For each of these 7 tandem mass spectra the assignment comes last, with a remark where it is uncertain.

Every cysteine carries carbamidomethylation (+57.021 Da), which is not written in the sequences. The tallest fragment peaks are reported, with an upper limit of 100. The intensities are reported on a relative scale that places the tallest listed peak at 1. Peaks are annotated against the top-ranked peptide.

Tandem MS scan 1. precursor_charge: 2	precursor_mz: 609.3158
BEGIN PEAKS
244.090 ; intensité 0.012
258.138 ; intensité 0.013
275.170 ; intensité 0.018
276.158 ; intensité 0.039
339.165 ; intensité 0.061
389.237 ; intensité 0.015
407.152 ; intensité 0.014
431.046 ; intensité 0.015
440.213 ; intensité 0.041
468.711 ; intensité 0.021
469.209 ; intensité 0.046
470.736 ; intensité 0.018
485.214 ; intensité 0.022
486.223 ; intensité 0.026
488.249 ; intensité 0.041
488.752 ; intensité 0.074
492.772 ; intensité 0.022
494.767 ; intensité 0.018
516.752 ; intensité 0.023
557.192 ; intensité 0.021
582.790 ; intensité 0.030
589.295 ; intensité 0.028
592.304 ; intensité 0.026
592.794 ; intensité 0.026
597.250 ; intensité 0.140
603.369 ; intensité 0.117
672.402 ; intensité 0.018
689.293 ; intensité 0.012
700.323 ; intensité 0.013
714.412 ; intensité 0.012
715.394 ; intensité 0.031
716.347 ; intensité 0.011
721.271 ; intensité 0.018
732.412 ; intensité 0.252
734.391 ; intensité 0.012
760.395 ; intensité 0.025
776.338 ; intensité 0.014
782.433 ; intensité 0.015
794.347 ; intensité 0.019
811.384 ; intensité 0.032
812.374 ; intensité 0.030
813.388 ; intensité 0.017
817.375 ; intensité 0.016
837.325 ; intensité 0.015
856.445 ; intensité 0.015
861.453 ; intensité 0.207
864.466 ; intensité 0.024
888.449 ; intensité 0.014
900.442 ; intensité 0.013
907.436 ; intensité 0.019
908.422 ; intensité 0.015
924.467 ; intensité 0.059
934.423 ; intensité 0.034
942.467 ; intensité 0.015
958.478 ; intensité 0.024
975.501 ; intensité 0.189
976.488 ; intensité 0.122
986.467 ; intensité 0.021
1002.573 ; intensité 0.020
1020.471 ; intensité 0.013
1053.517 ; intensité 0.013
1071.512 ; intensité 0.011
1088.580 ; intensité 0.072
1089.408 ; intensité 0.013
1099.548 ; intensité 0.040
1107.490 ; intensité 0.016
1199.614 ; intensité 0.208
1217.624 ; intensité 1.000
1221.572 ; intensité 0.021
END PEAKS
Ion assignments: 276.158 = y2 +EK, 389.237 = y3 +L, 603.369 = y4 +K(hib), 732.412 = y5 +E, 861.453 = y6 +E, 975.501 = y7 +N, 488.249 = y7++, 1088.580 = y8 +L, 486.223 = b4, 942.467 = b7 +EK(hib)L, 1071.512 = b8 +E, 714.412 = y5-H2O, 715.394 = y5-NH3, 958.478 = y7-NH3, 339.165 = b3-H2O, 597.250 = b5-H2O, 811.384 = b6-H2O, 812.374 = b6-NH3, 924.467 = b7-H2O, 1053.517 = b8-H2O, 1217.624 = precursor
Putative IDs: {"ELNEEK(hib)LEK": "90%"}
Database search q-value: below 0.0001
Neutral mass: 1216.617 Da
Residues the ladder does not order: none

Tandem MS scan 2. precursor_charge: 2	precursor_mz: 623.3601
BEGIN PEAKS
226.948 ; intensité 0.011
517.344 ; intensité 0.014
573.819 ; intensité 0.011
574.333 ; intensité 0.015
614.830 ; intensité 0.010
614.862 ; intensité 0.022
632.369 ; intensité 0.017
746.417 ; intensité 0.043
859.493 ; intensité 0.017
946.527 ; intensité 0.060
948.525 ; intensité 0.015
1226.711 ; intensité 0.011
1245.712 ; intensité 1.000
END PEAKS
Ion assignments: 517.344 = y4, 632.369 = y5 +D, 746.417 = y6 +N, 859.493 = y7 +L, 946.527 = y8 +S, 573.819 = y9++ +K(lac), 1245.712 = precursor
Putative IDs: {"VK(lac)SLNDITKR": "40%"}
Neutral mass: 1244.706 Da

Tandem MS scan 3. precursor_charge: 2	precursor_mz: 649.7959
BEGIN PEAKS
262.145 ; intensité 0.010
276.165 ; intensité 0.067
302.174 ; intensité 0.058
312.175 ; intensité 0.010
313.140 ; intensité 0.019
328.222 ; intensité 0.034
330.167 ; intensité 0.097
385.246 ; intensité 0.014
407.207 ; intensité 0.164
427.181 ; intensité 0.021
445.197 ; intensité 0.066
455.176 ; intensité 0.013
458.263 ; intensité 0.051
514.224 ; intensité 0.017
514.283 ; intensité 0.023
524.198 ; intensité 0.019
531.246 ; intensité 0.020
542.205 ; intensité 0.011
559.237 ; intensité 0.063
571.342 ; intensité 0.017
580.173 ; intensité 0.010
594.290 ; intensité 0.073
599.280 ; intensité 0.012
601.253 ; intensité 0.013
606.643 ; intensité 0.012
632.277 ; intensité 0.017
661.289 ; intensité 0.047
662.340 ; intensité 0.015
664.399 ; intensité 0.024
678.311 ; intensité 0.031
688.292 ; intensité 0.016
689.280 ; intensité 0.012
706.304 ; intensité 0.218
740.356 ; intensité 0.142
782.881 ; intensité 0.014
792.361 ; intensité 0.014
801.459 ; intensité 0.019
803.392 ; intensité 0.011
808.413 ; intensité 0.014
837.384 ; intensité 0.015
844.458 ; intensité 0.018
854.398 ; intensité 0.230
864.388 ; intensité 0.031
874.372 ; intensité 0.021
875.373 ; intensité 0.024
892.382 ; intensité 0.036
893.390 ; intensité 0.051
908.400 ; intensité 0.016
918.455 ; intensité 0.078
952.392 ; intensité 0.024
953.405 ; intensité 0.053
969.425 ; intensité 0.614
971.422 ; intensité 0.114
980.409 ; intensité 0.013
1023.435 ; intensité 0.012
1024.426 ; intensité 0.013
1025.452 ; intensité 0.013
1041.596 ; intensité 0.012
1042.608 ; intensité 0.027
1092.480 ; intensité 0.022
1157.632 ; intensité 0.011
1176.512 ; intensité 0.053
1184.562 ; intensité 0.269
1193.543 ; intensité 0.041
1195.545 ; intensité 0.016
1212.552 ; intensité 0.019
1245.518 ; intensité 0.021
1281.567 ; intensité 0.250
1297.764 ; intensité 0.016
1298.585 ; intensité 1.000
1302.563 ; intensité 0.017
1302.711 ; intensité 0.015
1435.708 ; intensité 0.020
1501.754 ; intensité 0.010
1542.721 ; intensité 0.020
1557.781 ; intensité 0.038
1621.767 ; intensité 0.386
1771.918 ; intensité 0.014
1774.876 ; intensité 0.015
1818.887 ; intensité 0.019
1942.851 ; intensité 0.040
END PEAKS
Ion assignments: 276.165 = y2 +TR, 407.207 = y3 +M, 740.356 = y5 +FW, 854.398 = y6 +N, 969.425 = y7 +D, 330.167 = b2 +DK(hib), 445.197 = b3 +D, 559.237 = b4 +N, 706.304 = b5 +F, 892.382 = b6 +W, 1023.435 = b7 +M, 952.392 = y7-NH3, 313.140 = b2-NH3, 427.181 = b3-H2O, 542.205 = b4-NH3, 688.292 = b5-H2O, 689.280 = b5-NH3, 874.372 = b6-H2O, 302.174 = a2, 678.311 = a5, 864.388 = a6, 1298.585 = precursor
Putative IDs: {"DK(hib)DNFWMTR": "85%"}
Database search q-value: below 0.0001
Neutral mass: 1297.577 Da
Residues the ladder does not order: D1-K2, T8-R9

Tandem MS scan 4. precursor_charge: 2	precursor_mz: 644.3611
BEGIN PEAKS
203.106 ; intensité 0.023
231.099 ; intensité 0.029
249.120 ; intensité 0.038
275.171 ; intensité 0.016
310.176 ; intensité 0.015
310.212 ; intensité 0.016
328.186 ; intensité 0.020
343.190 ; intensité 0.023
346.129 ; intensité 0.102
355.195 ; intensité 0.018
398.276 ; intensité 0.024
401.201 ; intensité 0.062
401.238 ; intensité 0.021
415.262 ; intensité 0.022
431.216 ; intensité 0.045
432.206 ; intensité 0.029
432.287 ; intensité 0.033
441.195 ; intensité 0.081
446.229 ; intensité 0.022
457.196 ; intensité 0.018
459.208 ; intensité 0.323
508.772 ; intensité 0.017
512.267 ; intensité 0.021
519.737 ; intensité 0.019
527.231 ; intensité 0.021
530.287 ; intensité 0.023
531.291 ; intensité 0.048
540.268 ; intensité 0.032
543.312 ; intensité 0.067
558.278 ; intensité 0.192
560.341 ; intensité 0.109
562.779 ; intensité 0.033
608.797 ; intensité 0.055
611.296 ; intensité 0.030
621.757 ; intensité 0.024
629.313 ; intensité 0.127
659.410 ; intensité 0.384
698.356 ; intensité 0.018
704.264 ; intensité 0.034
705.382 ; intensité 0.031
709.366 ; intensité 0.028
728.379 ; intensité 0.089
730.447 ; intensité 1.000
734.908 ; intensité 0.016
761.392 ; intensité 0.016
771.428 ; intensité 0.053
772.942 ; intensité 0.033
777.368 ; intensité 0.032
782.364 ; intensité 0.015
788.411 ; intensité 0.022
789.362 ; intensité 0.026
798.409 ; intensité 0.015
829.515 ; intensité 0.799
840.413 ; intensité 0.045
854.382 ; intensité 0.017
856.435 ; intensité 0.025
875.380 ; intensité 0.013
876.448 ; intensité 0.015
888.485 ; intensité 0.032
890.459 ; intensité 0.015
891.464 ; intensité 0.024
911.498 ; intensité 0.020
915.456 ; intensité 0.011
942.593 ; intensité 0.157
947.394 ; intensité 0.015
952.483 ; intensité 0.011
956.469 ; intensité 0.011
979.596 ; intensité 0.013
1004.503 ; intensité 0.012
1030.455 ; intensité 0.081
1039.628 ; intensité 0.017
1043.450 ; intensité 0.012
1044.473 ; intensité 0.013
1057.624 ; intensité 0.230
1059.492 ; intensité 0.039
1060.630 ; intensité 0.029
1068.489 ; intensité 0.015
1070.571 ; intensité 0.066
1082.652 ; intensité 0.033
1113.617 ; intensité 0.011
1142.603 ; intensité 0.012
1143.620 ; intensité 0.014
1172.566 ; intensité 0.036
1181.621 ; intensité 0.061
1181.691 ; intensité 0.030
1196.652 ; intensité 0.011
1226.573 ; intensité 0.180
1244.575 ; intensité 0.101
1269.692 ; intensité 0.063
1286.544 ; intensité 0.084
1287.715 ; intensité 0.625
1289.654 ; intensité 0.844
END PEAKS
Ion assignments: 432.287 = y3 +K(hib)AK, 560.341 = y4 +Q, 659.410 = y5 +V, 730.447 = y6 +A, 829.515 = y7 +V, 415.262 = y7++, 942.593 = y8 +I, 1057.624 = y9 +D, 231.099 = b2 +TE, 346.129 = b3 +D, 459.208 = b4 +I, 558.278 = b5 +V, 629.313 = b6 +A, 728.379 = b7 +V, 856.435 = b8 +Q, 1070.571 = b9 +K(hib), 543.312 = y4-NH3, 1039.628 = y9-H2O, 441.195 = b4-H2O, 540.268 = b5-H2O, 611.296 = b6-H2O, 203.106 = a2, 431.216 = a4, 1287.715 = precursor, 328.186 = int. DIV
Putative IDs: {"TEDIVAVQK(hib)AK": "85%", "TEDIVAVQKAK(hib)": "5%"}
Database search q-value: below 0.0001
Neutral mass: 1286.708 Da
Residues the ladder does not order: T1-E2, A10-K11

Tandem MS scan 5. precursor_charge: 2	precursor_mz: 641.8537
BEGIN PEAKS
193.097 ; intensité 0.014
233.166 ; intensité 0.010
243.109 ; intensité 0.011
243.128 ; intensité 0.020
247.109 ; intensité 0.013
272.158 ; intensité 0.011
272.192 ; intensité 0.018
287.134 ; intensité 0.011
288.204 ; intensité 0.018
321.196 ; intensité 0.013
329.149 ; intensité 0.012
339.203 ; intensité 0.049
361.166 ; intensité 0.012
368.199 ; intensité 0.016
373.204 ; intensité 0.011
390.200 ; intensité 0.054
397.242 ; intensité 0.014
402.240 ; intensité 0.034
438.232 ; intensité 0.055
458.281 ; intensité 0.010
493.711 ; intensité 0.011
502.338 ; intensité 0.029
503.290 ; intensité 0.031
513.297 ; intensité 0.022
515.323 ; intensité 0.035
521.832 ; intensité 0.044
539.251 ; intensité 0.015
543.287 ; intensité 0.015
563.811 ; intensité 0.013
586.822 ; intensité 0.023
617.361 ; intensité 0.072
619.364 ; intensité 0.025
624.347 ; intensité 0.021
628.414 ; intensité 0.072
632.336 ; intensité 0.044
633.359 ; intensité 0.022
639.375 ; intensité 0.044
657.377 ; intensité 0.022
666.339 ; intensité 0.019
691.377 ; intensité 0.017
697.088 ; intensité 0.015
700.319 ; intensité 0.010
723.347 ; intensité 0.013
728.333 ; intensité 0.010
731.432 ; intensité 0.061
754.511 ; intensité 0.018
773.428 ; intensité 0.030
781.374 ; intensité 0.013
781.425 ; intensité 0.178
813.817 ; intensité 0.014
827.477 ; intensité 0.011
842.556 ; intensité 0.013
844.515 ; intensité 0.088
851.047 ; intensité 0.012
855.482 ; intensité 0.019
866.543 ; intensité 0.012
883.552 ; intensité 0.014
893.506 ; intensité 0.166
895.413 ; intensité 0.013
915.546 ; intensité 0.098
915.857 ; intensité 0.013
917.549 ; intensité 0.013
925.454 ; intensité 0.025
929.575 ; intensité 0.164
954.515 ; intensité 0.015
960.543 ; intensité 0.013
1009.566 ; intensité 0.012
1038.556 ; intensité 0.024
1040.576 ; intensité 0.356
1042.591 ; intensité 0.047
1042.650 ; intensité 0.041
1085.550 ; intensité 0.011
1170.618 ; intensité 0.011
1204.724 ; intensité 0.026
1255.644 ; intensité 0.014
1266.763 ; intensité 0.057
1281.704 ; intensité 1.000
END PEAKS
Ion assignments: 288.204 = y2 +LR, 502.338 = y3 +K(hib), 617.361 = y4 +D, 893.506 = y6 +LY, 1040.576 = y7 +F, 390.200 = b3 +LEF, 503.290 = b4 +L, 666.339 = b5 +Y, 781.374 = b6 +D, 539.251 = int. FLYD
Putative IDs: {"LEFLYDK(hib)LR": "90%"}
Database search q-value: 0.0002
Neutral mass: 1281.693 Da
Residues the ladder does not order: L1-E2, L8-R9

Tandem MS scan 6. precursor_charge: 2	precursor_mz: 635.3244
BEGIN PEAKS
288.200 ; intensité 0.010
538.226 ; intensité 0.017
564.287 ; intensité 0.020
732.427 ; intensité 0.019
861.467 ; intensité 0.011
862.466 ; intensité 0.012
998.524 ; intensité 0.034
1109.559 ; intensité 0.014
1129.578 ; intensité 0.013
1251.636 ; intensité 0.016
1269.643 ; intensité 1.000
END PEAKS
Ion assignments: 288.200 = y2 +LR, 732.427 = y5 +TK(hib)E, 861.467 = y6 +E, 998.524 = y7 +H, 564.287 = y8++ +E, 538.226 = b5, 1109.559 = y8-H2O, 1269.643 = precursor
Putative IDs: {"AAEHETK(hib)ELR": "35%"}
Neutral mass: 1268.634 Da

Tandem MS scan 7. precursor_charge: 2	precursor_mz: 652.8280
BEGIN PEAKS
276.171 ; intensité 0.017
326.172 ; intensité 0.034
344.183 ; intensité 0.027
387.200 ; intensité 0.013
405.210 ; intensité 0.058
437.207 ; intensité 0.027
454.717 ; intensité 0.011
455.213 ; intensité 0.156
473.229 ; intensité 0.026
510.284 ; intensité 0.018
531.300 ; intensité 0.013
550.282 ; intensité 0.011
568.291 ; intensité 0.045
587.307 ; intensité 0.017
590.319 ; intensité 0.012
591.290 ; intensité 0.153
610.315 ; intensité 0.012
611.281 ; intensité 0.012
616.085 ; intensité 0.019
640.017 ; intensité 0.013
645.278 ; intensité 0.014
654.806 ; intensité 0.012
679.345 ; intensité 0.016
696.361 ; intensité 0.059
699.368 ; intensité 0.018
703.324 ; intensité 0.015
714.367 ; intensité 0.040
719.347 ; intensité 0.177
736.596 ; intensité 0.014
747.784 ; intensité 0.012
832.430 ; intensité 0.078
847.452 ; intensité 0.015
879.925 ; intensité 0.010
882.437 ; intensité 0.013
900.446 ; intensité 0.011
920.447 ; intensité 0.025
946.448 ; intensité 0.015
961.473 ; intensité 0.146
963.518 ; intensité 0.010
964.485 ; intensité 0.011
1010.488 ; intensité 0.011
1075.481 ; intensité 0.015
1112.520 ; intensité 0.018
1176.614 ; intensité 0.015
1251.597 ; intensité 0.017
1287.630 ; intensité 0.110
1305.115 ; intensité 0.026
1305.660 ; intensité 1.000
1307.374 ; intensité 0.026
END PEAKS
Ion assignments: 276.171 = y2 +TR, 405.210 = y3 +E, 591.290 = y4 +W, 719.347 = y5 +Q, 832.430 = y6 +I, 961.473 = y7 +E, 344.183 = b2 +EK(hib), 473.229 = b3 +E, 714.367 = b5 +IQ, 900.446 = b6 +W, 387.200 = y3-H2O, 326.172 = b2-H2O, 455.213 = b3-H2O, 568.291 = b4-H2O, 696.361 = b5-H2O, 882.437 = b6-H2O, 1112.520 = b8-H2O
Putative IDs: {"EK(hib)EIQWETR": "85%"}
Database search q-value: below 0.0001
Neutral mass: 1303.641 Da
Residues the ladder does not order: E1-K2, T8-R9

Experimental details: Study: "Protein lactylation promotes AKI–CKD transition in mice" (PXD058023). Organism: Mus musculus. enzyme=trypsin. For these measurements the instrument was timsTOF Pro. Multiply charged fragments may be listed at their singly charged m/z, since the data were charge-deconvoluted.